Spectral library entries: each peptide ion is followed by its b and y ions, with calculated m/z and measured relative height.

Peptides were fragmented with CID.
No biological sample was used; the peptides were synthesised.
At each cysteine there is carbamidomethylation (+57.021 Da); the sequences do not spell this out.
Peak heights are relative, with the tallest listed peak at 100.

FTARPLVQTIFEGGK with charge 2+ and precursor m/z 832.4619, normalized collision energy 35
249.12 : 3 (b2+)
261.16 : 35 (y3+)
320.16 : 1 (b3+)
376.20 : 2 (y7++)
390.20 : 28 (y4+)
393.24 : 2 (b7++)
440.23 : 2 (y8++)
457.27 : 8 (b8++)
476.26 : 31 (b4+)
507.79 : 13 (b9++)
537.27 : 86 (y5+)
546.31 : 4 (y10++)
564.33 : 11 (b10++)
573.31 : 2 (b5+)
594.83 : 3 (y11++)
637.87 : 4 (b11++)
650.35 : 22 (y6+)
672.89 : 7 (y12++)
686.40 : 18 (b6+)
702.39 : 15 (b12++)
708.40 : 13 (y13++)
730.90 : 4 (b13++)
751.40 : 32 (y7+)
758.93 : 10 (y14++)
759.41 : 26 (b14++)
785.47 : 53 (b7+)
879.46 : 23 (y8+)
913.53 : 43 (b8+)
978.53 : 14 (y9+)
1014.57 : 31 (b9+)
1091.61 : 4 (y10+)
1127.66 : 100 (b10+)
1188.66 : 57 (y11+)
1274.73 : 56 (b11+)
1344.76 : 1 (y12+)
1403.77 : 85 (b12+)
1415.80 : 1 (y13+)
1460.79 : 23 (b13+)
1517.81 : 24 (b14+)

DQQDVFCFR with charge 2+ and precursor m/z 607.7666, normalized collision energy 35
175.12 : 2 (y1+)
244.09 : 20 (b2+)
315.15 : 1 (y4++)
322.19 : 15 (y2+)
364.68 : 1 (y5++)
372.15 : 9 (b3+)
482.22 : 39 (y3+)
486.22 : 10 (y7++)
487.18 : 13 (b4+)
550.25 : 3 (y8++)
586.25 : 52 (b5+)
629.29 : 100 (y4+)
728.35 : 18 (y5+)
733.32 : 17 (b6+)
843.38 : 38 (y6+)
893.35 : 7 (b7+)
971.44 : 51 (y7+)
1040.41 : 8 (b8+)

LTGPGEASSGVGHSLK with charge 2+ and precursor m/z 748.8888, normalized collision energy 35
215.14 : 1 (b2+)
260.20 : 1 (y2+)
272.16 : 1 (b3+)
347.23 : 8 (y3+)
369.21 : 1 (b4+)
426.23 : 2 (b5+)
436.24 : 1 (y9++)
484.29 : 4 (y4+)
541.31 : 17 (y5+)
555.28 : 5 (b6+)
564.79 : 3 (y12++)
613.31 : 40 (y13++)
619.29 : 2 (b14++)
626.31 : 5 (b7+)
640.38 : 4 (y6+)
641.82 : 100 (y14++)
675.84 : 2 (b15++)
692.35 : 45 (y15++)
697.40 : 18 (y7+)
713.35 : 4 (b8+)
784.43 : 12 (y8+)
800.38 : 1 (b9+)
857.40 : 1 (b10+)
871.46 : 30 (y9+)
942.50 : 38 (y10+)
956.47 : 5 (b11+)
1013.49 : 1 (b12+)
1071.54 : 5 (y11+)
1128.56 : 4 (y12+)
1150.55 : 7 (b13+)
1225.62 : 3 (y13+)
1237.58 : 5 (b14+)
1282.64 : 6 (y14+)
1350.66 : 3 (b15+)
1383.69 : 1 (y15+)

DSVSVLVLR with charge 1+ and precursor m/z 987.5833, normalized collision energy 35
288.20 : 1 (y2+)
302.13 : 1 (b3+)
387.27 : 1 (y3+)
389.17 : 1 (b4+)
488.24 : 1 (b5+)
500.36 : 2 (y4+)
599.42 : 2 (y5+)
601.32 : 4 (b6+)
686.46 : 2 (y6+)
700.39 : 2 (b7+)
785.52 : 2 (y7+)
813.47 : 1 (b8+)
872.56 : 100 (y8+)